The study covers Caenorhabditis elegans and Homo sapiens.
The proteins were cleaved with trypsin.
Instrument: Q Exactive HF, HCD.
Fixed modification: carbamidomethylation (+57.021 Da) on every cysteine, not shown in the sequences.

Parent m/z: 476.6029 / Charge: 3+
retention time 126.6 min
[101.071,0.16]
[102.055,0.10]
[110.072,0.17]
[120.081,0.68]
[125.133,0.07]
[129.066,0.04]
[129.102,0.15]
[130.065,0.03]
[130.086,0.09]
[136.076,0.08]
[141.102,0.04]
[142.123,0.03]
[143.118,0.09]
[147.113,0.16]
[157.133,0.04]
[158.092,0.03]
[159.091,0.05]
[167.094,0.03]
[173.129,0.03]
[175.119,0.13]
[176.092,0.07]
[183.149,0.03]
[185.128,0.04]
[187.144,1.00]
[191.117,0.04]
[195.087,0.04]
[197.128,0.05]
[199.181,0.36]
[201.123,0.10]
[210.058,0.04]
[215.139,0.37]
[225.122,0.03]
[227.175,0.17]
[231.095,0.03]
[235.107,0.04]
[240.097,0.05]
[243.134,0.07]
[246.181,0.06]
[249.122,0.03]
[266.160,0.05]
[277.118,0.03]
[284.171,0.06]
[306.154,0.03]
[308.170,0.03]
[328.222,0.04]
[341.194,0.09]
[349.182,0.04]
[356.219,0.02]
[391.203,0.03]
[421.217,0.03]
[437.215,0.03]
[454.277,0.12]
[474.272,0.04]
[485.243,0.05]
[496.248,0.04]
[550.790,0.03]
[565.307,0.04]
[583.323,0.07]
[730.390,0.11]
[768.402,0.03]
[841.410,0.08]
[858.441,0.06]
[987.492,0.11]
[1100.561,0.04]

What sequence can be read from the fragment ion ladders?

The precursor ion (m/z 476.6029, charge 3+) has a neutral mass of 1426.787 Da.

y series (read from the C-terminus; start 19.018, water plus a proton):
y1 147.113: +128.095 = K
y2 284.171: +137.058 = H
y3 341.194: +57.023 = G
y4 454.277: +113.083 = L/I
y5 583.323: +129.046 = E
y6 730.390: +147.067 = F
y7 858.441: +128.051 = Q
y8 987.492: +129.051 = E
y9 1100.561: +113.069 = L/I
Delta mass, final y ion to intact peptide (MH+): 327.23 = a gap that this step does not resolve

The b ladder begins at 1.007 (a proton) and is read from the N-terminus:
b2 215.139: +214.132 = perhaps L/I + T (order unknown)
b3 328.222: +113.083 = L/I

That gives <214.132>LLEQFELGHK; these steps do not settle the rest. Read L as L or I.

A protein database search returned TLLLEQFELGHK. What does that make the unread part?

TL accounts for the 214.132 gap (calc. 214.132).
Calculated mass 1426.782 Da; observed 1426.787 Da.

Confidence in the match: near certain
Ions assigned:
187.14,a2
120.08,imm F
215.14,b2
199.18,internal LL-CO
227.18,internal LL
110.07,imm H
147.11,y1
101.07,imm Q
129.10,y1-H2O
454.28,y4
730.39,y6
987.49,y8
102.06,imm E
341.19,y3
130.09,y1-NH3
841.41,y7-NH3
243.13,internal LE
583.32,y5
858.44,y7
284.17,y2
485.24,y8-H2O++
266.16,y2-H2O
197.13,b2-H2O
195.09,internal GH
565.31,y5-H2O
328.22,b3
1100.56,y9
225.12,internal LE-H2O
308.17,internal LGH
437.22,internal ELGH
249.12,internal FE-CO
167.09,internal GH-CO
550.79,y9++
277.12,internal FE
421.22,y7-NH3++
356.22,internal LLE